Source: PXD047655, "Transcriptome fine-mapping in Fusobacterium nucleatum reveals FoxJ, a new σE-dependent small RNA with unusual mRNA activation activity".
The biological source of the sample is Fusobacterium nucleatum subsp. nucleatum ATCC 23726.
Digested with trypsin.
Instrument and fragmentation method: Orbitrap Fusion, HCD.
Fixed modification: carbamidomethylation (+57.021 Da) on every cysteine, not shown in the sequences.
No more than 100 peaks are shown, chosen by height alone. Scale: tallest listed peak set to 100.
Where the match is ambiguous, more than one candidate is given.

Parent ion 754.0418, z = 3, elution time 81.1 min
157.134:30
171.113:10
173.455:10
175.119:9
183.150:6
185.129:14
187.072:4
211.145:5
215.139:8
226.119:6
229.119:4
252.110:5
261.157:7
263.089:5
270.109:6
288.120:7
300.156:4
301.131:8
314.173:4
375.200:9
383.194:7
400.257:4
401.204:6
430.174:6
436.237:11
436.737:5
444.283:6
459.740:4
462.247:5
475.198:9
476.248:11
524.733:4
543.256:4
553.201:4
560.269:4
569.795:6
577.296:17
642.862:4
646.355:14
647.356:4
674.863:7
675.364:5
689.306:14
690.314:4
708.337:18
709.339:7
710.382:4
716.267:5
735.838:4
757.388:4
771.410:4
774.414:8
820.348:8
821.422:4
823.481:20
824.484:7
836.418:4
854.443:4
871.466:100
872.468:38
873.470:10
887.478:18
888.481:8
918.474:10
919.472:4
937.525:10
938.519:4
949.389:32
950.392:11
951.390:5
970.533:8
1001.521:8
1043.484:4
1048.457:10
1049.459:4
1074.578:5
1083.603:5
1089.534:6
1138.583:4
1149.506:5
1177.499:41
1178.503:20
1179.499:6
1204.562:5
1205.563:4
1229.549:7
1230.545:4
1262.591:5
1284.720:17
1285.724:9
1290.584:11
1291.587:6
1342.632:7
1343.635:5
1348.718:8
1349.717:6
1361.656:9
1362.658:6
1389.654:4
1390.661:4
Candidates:
  RMQSGEMEVELVPQGTLAER: 98%
Modified residues: none | Chemical formula: C93H158N28O33S2 | Calculated mass: 2259.0988 Da | Precursor mass error: +2.1 ppm | Explained intensity: 51% | Protein match: 3-oxoacid CoA-transferase, A subunit (ctfA, D5RCS0) | Location: 87-106 | Neutral mass: 2259.104 Da | Stretches of unproven order: R1-E6, G15-L17, A18-E19
Ion assignments:
m/z 175.119: y1
m/z 375.200: y3
m/z 646.355: y6
m/z 774.414: y7
m/z 871.466: y8
m/z 436.237: y8^2
m/z 970.533: y9
m/z 689.306: b6
m/z 820.348: b7
m/z 949.389: b8
m/z 475.198: b8^2
m/z 1048.457: b9
m/z 524.733: b9^2
m/z 1177.499: b10
m/z 1290.584: b11
m/z 1389.654: b12
m/z 757.388: y7-17
m/z 854.443: y8-17
m/z 1149.506: a10
m/z 1262.591: a11
m/z 1361.656: a12
m/z 187.072: int GE
m/z 215.139: int TL
m/z 226.119: int PQ
m/z 229.119: int EV
m/z 436.737: y8^2 isotope
m/z 647.356: y6 isotope
m/z 690.314: b6 isotope
m/z 872.468: y8 isotope
m/z 873.470: y8 2nd isotope
m/z 950.392: b8 isotope
m/z 951.390: b8 2nd isotope
m/z 1049.459: b9 isotope
m/z 1178.503: b10 isotope
m/z 1179.499: b10 2nd isotope
m/z 1291.587: b11 isotope
m/z 1362.658: a12 isotope
m/z 1390.661: b12 isotope
Apparently also in the isolation window: AIEANNDLAPLHNPANLM[Oxidation]GIR, charge 3, m/z 754.06; its peaks: b2 185.129, b3 314.173, y8 887.478, y9 1001.521, y10 1138.583, y12 1348.718